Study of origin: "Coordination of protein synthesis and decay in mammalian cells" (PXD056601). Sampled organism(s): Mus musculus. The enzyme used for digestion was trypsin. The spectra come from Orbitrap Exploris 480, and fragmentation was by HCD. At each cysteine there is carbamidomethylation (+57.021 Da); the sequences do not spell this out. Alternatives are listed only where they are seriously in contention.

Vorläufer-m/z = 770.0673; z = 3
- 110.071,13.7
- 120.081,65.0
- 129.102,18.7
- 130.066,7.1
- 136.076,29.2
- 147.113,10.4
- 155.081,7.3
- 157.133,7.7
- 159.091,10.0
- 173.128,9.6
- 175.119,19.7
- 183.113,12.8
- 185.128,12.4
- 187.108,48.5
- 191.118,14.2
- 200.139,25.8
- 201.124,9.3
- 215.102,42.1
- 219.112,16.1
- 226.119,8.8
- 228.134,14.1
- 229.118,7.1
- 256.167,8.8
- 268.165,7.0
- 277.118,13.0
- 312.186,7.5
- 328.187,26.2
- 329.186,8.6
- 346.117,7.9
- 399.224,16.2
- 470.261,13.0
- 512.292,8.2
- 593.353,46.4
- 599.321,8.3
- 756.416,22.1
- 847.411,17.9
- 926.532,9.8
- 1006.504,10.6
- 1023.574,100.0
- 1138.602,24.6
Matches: {"DVLAALECANIDPGLYPAIHR": "90%"}
Modifications: only the fixed ones; Molecular formula: C102H162N28O31S; Calculated monoisotopic mass: 2307.1682 Da; Explained intensity: 69%; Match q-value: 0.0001; Protein's organism: Mus musculus; Order not fixed by the main ion series: D1-V2, L6-I11, P13-L15, P17-H20
Marked peaks: 110.071 imm. H, 136.076 imm. Y, 155.081 internal-PG, 157.133 internal-LA-CO, 175.119 y1, 185.128 internal-LA, 187.108 a2, 200.139 internal-NI-CO, 201.124 internal-ID-CO, 215.102 b2, 228.134 internal-NI, 229.118 internal-ID, 256.167 internal-LAA, 268.165 internal-PGL, 328.187 b3, 346.117 internal-CAN, 399.224 b4, 470.261 b5, 512.292 y9++, 593.353 y5, 599.321 internal-PGLYPA, 756.416 y6, 1023.574 y9, 1138.602 y10